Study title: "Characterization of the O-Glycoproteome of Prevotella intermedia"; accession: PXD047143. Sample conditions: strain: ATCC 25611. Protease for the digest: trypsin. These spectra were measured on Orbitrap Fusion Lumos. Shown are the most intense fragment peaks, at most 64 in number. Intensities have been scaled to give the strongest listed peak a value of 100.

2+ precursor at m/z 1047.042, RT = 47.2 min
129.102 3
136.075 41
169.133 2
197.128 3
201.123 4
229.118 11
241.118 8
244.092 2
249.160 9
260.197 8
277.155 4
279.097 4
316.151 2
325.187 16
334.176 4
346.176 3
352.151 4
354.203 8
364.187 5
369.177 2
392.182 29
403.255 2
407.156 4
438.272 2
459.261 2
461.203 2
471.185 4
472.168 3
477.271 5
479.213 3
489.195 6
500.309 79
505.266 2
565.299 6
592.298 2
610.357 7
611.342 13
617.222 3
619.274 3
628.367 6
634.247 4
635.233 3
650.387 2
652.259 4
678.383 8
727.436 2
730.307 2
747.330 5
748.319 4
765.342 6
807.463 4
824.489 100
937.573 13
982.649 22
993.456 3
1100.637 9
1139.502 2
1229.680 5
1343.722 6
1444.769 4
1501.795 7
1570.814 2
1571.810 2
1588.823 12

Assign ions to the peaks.
y1-H2O (129.10) | immonium Y (136.08) | int(PV-CO) (169.13) | int(PV) (197.13) | a2 (201.12) | b2 (229.12) | int(PE(me)) (241.12) | int(NE) (244.09) | int(YI-CO) (249.16) | y2 (260.20) | int(YI) (277.16) | int(DY) (279.10) | int(PVQ) (325.19) | int(PE(me)L) (354.20) | a3 (364.19) | int(QPE(me)) (369.18) | b3 (392.18) | y3 (403.26) | int(NEY) (407.16) | int(IPVQ) (438.27) | a4 (477.27) | int(DYIS) (479.21) | y4 (500.31) | b4 (505.27) | int(PVQPE(me)) (565.30) | b5 (592.30) | y5-H2O (610.36) | y5-NH3 (611.34) | y5 (628.37) | int(PVQPE(me)L) (678.38) | y6 (727.44) | y7-NH3 (807.46) | y7 (824.49) | y8 (937.57) | b9 (993.46) | y9 (1100.64) | y10 (1229.68) | y11 (1343.72) | y12 (1444.77) | y13 (1501.80) | y14-H2O (1570.81) | y14-NH3 (1571.81) | y14 (1588.82)

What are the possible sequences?
LDYISGTNEYIPVQPE(me)LK
Reliability: probable

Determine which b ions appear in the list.
b2, b3, b4, b5 and b9.

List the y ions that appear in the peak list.
y2, y3, y4, y5, y6, y7, y8, y9, y10, y11, y12, y13 and y14.

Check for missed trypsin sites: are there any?
The peptide contains none.